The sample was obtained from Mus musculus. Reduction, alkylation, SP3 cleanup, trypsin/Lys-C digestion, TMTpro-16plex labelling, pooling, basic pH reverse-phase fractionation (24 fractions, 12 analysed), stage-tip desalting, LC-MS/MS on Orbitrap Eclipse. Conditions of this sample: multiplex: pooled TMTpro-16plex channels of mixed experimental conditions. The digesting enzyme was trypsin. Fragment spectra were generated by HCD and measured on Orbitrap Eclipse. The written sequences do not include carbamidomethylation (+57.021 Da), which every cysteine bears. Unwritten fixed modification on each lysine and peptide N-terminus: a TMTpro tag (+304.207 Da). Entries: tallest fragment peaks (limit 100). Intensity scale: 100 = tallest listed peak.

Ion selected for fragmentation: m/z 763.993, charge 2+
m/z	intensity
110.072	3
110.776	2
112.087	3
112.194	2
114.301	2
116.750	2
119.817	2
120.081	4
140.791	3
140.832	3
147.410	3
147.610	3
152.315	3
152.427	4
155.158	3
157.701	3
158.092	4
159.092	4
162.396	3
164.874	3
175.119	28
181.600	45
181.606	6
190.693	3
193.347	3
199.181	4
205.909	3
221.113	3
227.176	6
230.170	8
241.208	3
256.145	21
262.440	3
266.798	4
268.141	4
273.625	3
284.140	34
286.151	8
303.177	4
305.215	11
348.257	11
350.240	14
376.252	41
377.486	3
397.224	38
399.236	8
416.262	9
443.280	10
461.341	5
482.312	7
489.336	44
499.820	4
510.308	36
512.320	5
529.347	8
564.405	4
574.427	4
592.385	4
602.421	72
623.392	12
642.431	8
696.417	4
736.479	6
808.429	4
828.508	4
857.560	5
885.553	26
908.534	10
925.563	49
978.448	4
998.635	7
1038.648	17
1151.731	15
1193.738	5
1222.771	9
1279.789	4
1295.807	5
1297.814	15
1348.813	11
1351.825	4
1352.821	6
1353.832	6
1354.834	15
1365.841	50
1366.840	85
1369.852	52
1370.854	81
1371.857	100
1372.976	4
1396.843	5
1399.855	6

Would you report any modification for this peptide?
Modifications to report: none.

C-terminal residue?
Arginine (R)

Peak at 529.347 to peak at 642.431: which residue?
A residue mass of 113.084, that of leucine or isoleucine (L/I), matches the observed gap of 113.084.

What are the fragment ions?
175.12 = y1 +R, 303.18 = y2 +Q, 416.26 = y3 +L, 529.35 = y4 +L, 642.43 = y5 +L, 828.51 = y6 +W, 925.56 = y7 +P, 1038.65 = y8 +L, 1151.73 = y9 +L, 376.25 = b1 +A, 489.34 = b2 +L, 602.42 = b3 +L, 885.55 = b5 +PW, 998.64 = b6 +L, 158.09 = y1-NH3, 286.15 = y2-NH3, 399.24 = y3-NH3, 512.32 = y4-NH3, 908.53 = y7-NH3, 348.26 = a1, 461.34 = a2, 574.43 = a3, 857.56 = a5, 397.22 = int. LPW, 510.31 = int. LLPW, 623.39 = int. PWLLL, 112.09 = immonium R-NH3, 159.09 = immonium W, 305.22 = whole tag

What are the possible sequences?
ALLPWLLLQR
How sure: confident

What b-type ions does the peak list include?
b1, b2, b3, b5 and b6.